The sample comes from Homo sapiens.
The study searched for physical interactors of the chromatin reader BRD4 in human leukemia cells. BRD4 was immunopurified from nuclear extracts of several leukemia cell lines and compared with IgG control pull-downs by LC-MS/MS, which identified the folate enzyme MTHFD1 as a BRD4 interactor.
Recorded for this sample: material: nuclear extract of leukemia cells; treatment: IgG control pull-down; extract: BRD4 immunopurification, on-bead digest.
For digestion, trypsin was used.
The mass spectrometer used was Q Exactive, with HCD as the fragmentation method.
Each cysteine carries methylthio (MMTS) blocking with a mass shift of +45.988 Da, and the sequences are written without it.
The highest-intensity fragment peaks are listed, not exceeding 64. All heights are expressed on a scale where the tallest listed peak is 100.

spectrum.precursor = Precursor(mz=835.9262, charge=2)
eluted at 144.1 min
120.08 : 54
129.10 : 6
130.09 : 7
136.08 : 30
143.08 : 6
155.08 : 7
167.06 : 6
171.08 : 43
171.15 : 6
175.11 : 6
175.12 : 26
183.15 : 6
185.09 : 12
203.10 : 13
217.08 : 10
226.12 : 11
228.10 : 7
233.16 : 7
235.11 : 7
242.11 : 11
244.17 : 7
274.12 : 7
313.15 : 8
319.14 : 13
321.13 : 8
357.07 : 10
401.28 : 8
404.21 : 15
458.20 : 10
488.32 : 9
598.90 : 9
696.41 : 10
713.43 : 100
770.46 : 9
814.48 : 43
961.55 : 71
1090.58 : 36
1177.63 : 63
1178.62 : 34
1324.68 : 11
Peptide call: TTSGFSEFTPQSILR
ID confidence: 99%
PTMs: none
Calculated mass: 1669.8312 Da
Share of listed intensity explained: 65%
Bond coverage: 10 of 14
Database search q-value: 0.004
Cleavage: one end was not made by the enzyme
Fragment matches:
* 120.08 = imm F
* 175.11 = a2
* 175.12 = y1
* 185.09 = b2-18
* 203.10 = b2
* 217.08 = int SE
* 226.12 = int PQ
* 235.11 = int FS
* 313.15 = int PQS
* 401.28 = y3
* 488.32 = y4
* 696.41 = y6-17
* 713.43 = y6
* 814.48 = y7
* 961.55 = y8
* 1090.58 = y9
* 1177.63 = y10
* 1324.68 = y11